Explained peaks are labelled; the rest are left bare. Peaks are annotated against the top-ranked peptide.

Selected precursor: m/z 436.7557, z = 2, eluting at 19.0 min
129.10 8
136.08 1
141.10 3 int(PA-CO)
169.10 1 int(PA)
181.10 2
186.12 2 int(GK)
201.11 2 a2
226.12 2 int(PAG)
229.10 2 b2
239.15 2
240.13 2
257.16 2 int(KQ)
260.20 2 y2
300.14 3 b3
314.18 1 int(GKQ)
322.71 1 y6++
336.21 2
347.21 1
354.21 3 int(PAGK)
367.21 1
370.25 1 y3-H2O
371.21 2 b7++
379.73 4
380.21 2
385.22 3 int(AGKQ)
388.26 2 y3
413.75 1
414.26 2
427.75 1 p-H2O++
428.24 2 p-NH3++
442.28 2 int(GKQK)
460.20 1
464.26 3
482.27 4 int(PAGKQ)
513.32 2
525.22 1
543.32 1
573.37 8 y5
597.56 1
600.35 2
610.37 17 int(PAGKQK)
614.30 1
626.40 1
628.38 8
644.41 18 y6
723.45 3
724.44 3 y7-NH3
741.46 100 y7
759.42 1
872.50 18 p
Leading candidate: MPAGKQKL
P(correct): 0.99
Other candidates: none
Mods: none
Chemical formula: C38H69N11O10S
Explained intensity: 79%
Protein: Splicing factor 3A subunit 1 (SF3A1, Q15459)
Position in protein: 750-757
Precursor neutral mass: 871.497 Da

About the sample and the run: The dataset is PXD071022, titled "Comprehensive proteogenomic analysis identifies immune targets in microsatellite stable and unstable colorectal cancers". The sample was taken from Homo sapiens. The experiment did not involve protease digestion of the sample. MS instrument: Orbitrap Ascend.